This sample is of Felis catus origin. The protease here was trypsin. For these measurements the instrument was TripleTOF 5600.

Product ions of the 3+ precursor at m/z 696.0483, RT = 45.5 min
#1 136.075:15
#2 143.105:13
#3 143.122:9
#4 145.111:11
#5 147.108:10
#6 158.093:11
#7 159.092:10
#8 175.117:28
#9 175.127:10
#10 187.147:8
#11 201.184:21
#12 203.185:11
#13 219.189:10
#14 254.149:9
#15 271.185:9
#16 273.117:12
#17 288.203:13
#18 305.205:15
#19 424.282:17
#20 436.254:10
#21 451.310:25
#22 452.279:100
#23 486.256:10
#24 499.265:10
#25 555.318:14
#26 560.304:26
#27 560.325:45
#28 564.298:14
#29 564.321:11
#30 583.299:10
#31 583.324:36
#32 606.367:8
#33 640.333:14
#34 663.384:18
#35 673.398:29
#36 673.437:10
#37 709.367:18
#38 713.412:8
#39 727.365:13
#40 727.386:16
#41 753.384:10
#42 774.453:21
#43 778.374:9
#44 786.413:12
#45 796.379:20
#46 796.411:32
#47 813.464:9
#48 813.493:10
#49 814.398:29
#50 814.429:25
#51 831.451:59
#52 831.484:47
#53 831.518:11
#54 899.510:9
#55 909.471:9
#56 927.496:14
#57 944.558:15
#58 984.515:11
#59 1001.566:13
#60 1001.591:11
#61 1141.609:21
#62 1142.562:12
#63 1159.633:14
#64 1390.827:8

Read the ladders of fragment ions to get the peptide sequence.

Precursor (3+) at m/z 696.0483: neutral mass 2085.123 Da.

y ions read from the C-terminal end; the starting point is water plus a proton (19.018):
y1 175.117: +156.099 = R
y2 288.203: +113.086 = L/I
y ion 560.325: +272.122 = a gap, not read here
y ion 673.398: +113.073 = L/I
y ion 774.453: +101.055 = T
y ion 831.484: +57.031 = G
y ion 944.558: +113.074 = L/I
y ion 1001.566: +57.008 = G
y ion 1159.633: +158.067 = maybe A + S, or G + T; order not shown
Spacing between the final y ion and MH+: 926.50 = a gap, not read here

Beginning at a proton (1.007), read the b ions from the N-terminus:
b1 452.279: +451.272 = F with the terminal +304.21
b2 583.324: +131.045 = M
b3 640.333: +57.009 = G
b4 727.365: +87.032 = S
b5 814.398: +87.033 = S
b6 927.496: +113.098 = L/I
b7 984.515: +57.019 = G

Across the two ladders, b 984.515 to the complement of y 1001.566: 101.06 = T

The steps fix (itraq8)-FMGSSLGTGLGTL<272.122>LR, where a mass stands for residues that they leave open. Each L may be isoleucine.

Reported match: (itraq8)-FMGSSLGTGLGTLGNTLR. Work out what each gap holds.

- GNT: calculated 272.112, observed 272.122
Its calculated mass is 2085.120 Da, and the precursor gives 2085.123.

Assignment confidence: 99%
Assigned peaks: 175.12 is y1+ | 288.20 is y2+ | 560.33 is y5+ | 673.40 is y6+ | 774.45 is y7+ | 831.48 is y8+ | 944.56 is y9+ | 1001.57 is y10+ | 1159.63 is y12+ | 452.28 is b1+ | 583.32 is b2+ | 640.33 is b3+ | 727.37 is b4+ | 814.40 is b5+ | 927.50 is b6+ | 984.52 is b7+ | 1142.56 is b9+ | 158.09 is y1-NH3+ | 813.46 is y8-H2O+ | 814.43 is y8-NH3+ | 709.37 is b4-H2O+ | 796.41 is b5-H2O+ | 909.47 is b6-H2O+ | 424.28 is a1+ | 555.32 is a2+ | 786.41 is a5+ | 273.12 is GNT internal